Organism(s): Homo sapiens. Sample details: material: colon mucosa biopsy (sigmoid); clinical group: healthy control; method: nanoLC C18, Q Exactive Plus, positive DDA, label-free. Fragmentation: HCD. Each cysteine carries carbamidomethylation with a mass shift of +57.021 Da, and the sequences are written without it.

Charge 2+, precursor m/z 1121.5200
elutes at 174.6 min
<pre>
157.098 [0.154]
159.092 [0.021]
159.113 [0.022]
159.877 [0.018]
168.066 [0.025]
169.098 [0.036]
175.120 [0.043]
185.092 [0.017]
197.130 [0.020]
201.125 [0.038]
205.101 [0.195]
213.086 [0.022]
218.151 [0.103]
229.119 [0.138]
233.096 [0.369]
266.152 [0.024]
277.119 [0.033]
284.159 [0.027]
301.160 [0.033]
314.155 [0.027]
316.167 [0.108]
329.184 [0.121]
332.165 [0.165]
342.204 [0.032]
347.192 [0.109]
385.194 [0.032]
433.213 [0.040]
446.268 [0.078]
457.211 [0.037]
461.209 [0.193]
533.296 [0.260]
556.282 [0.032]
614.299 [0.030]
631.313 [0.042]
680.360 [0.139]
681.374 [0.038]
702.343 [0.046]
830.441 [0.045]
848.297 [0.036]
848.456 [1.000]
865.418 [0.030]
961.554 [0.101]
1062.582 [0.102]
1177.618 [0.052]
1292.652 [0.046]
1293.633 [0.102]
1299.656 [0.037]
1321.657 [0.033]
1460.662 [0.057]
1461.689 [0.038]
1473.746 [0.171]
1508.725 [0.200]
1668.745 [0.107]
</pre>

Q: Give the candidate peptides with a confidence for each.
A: TMVELCSEDDTLPAFSVEAK (prob. 0.99)

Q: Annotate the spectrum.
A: 848.456: y8, 233.096: b2, 533.296: y5, 1508.725: y14, 205.101: a2, 461.209: b4, 332.165: b3, 680.360: y6, 229.119: int. VE, 329.184: y3-H2O, 347.192: y3, 316.167: int. PAF, 1668.745: y15, 218.151: y2, 1062.582: y10, 961.554: y9, 446.268: y4, 1177.618: y11, 702.343: y13-H2O 2+, 1292.652: y12, 830.441: y8-H2O, 631.313: int. PAFSVE, 433.213: a4, 201.125: y2-NH3, 169.098: int. PA, 556.282: b5-H2O, 342.204: int. VEL, 314.155: b3-H2O

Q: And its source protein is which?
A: IgGFc-binding protein (FCGBP, Q9Y6R7), residues 497 to 516.

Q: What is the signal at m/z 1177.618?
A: The peak at m/z 1177.618 is y11: the last 11 residues (DTLPAFSVEAK), charge 1+.